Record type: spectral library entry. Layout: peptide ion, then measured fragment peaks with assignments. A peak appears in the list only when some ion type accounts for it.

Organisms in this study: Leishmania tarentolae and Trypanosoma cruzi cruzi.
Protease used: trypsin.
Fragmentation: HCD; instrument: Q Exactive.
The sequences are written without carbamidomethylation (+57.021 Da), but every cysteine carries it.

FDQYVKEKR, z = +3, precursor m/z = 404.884
84.04,25 <E-H2O immonium>
84.08,64 <K-NH3 immonium>
88.04,13 <D immonium>
101.07,33 <Q immonium>
120.08,999 <F immonium>
136.08,48 <Y immonium>
175.12,79 <y1>
235.11,38 <a2>
244.09,109 <int DQ>
263.10,26 <b2>
303.21,82 <y2>
407.16,33 <int DQY>
432.26,49 <y3>
467.27,16 <y7-NH3++>
533.29,24 <y8++>
560.35,82 <y4>
659.42,54 <y5>
822.48,50 <y6>
Conf.: 0.99

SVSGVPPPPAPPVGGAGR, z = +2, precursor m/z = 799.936
159.11,99 <a2>
167.12,94 <int PP-CO>
175.12,51 <y1>
187.11,127 <b2>
195.11,211 <int PP>
244.13,88 <int VSG>
266.15,27 <int PPA>
303.17,30 <a4>
313.15,391 <b4-H2O>
331.16,184 <b4>
363.20,26 <int PPPA>
402.23,148 <a5>
412.22,110 <b5-H2O>
430.23,62 <b5>
460.26,51 <int PPPPA>
488.27,218 <y11++>
536.80,156 <y12++>
585.32,373 <y13++>
710.39,150 <y8>
781.43,25 <y9>
878.49,88 <y10>
975.54,370 <y11>
1072.59,173 <y12>
1152.61,33 <y13-NH3>
1169.64,999 <y13>
Conf.: 0.98

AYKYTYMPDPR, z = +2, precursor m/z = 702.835
136.08,55 <Y immonium>
175.12,89 <y1>
207.11,55 <a2>
235.11,16 <b2>
254.16,15 <y2-H2O>
255.14,32 <y2-NH3>
272.17,999 <y2>
292.17,33 <int YK>
363.20,19 <b3>
428.18,12 <int YTY>
484.25,12 <y4>
508.26,21 <b4-H2O>
526.27,52 <b4>
556.28,11 <int YKYT>
615.29,22 <y5>
627.31,17 <b5>
772.37,11 <b6-H2O>
778.36,30 <y6>
790.38,15 <b6>
879.40,61 <y7>
921.41,26 <b7>
1042.47,80 <y8>
1133.49,21 <b9>
1170.56,15 <y9>
Conf.: 0.99

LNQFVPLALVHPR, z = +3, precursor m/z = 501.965
110.07,78 <H immonium>
120.08,229 <F immonium>
157.13,39 <int LA-CO>
169.13,41 <int VP-CO>
175.12,82 <y1>
183.15,478 <int PL-CO>
185.13,31 <int LA>
197.13,50 <int VP>
200.14,97 <a2>
205.12,26 <y3++>
211.11,209 <b2-NH3>
211.14,300 <int PL>
219.15,175 <int FV-CO>
228.13,295 <b2>
235.12,14 <int HP>
237.14,19 <int VH>
243.11,233 <int NQ>
247.14,46 <int FV>
248.14,157 <int QF-CO>
254.65,14 <y4++>
255.15,28 <y2-NH3>
272.17,305 <y2>
276.13,196 <int QF>
282.18,244 <int PLA>
311.20,16 <y5++>
339.17,101 <b3-NH3>
346.71,58 <y6++>
356.19,129 <b3>
375.20,140 <int QFV>
381.25,31 <int VPLA>
390.18,138 <int NQF>
392.20,21 <y3-NH3>
395.27,120 <int PLAL>
403.26,45 <y7++>
409.23,401 <y3>
451.78,464 <y8++>
486.23,35 <b4-NH3>
489.25,33 <int NQFV>
494.33,71 <int PLALV>
508.30,437 <y4>
585.30,15 <b5-NH3>
602.33,66 <b5>
621.38,340 <y5>
631.39,60 <int PLALVH>
675.39,19 <y6-NH3>
692.42,712 <y6>
805.51,251 <y7>
866.47,17 <b8-NH3>
885.53,17 <y8-NH3>
902.56,999 <y8>
1001.63,82 <y9>
1148.70,36 <y10>
Conf.: 0.99